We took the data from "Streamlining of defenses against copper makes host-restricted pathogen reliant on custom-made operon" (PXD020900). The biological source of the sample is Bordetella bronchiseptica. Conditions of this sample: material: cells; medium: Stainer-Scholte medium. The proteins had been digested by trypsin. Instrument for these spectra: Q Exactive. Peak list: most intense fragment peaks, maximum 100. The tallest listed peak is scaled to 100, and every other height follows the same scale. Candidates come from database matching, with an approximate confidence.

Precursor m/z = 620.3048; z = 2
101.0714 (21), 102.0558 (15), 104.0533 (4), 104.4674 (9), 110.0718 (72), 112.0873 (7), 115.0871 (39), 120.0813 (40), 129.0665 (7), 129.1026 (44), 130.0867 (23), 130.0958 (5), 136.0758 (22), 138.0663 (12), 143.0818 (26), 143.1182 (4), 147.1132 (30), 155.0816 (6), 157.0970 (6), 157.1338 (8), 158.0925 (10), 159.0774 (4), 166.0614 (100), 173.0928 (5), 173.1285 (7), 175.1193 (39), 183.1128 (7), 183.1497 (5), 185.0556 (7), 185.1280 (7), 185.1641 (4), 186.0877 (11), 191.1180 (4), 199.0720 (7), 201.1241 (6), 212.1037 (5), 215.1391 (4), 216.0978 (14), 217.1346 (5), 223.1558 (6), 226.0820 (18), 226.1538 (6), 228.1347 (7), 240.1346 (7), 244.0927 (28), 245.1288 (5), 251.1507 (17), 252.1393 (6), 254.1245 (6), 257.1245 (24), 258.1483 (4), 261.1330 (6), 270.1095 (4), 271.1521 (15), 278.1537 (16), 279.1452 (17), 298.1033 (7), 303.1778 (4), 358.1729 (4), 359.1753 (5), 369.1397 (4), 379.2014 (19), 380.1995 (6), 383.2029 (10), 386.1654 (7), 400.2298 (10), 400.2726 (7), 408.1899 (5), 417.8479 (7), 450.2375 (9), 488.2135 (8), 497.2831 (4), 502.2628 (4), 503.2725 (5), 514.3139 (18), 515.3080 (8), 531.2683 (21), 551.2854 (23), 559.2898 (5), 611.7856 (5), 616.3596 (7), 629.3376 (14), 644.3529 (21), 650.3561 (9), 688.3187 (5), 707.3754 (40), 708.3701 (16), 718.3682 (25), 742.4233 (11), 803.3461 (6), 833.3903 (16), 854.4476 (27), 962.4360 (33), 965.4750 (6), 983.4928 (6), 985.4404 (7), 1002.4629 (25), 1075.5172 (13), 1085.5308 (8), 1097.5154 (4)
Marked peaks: 147.1132 (y1 +K) | 278.1537 (y2 +M) | 379.2014 (y3 +T) | 450.2375 (y4 +A) | 551.2854 (y5 +T) | 650.3561 (y6 +V) | 707.3754 (y7 +G) | 854.4476 (y8 +F) | 983.4928 (y9 +E) | 143.0818 (b2 +AA) | 257.1245 (b3 +N) | 386.1654 (b4 +E) | 129.1026 (y1-H2O) | 130.0867 (y1-NH3) | 965.4750 (y9-H2O) | 369.1397 (b4-NH3) | 115.0871 (a2) | 358.1729 (a4) | 611.7856 (p-NH3^2) | 102.0558 (E immonium) | 104.0533 (M immonium) | 120.0813 (F immonium)
Proposed peptide: AANEFGVTATMK
Probability correct: 99%
Molecular formula: C53H86N14O18S
Bond coverage: 10 of 11
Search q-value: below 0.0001
Protein: Receptor family ligand-binding protein (L490_3567, A0ABR4RJ93)
Residues: 241-252
Organism: Bordetella bronchiseptica
Precursor neutral mass: 1238.595 Da
Order not fixed by the main ion series: none
Probably mixed in: RNPYLQDDLLDNPKR [z=3] - 175.1193 (y1) | 271.1521 (b2) | 514.3139 (y4) | 531.2683 (b4) | 629.3376 (y5) | 644.3529 (b5) | 742.4233 (y6) | 1002.4629 (b8)